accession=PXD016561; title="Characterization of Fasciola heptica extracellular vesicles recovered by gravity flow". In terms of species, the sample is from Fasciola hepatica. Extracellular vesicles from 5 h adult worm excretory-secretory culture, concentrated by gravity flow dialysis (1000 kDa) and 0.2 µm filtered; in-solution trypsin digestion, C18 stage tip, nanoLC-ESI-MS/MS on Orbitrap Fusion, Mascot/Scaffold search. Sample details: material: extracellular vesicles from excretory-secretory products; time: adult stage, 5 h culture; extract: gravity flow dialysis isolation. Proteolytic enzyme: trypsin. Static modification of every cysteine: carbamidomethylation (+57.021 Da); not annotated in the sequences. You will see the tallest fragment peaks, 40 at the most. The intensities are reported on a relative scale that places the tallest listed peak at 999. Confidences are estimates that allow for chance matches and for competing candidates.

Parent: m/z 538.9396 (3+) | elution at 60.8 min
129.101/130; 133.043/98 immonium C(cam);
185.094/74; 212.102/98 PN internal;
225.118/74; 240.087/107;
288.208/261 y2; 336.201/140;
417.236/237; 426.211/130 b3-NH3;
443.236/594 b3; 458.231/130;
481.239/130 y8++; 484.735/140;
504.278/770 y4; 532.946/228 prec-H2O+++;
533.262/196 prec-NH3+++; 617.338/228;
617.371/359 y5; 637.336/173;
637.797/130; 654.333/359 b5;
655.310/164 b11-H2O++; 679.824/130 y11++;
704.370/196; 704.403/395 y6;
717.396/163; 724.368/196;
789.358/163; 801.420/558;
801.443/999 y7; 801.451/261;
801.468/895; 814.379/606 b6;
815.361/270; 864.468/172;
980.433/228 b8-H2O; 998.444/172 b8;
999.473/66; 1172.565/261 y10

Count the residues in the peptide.
Length: 13 residues.

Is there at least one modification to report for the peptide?
No, nothing to report.

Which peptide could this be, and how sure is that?
KQWPNCPSISEIR
How sure: near certain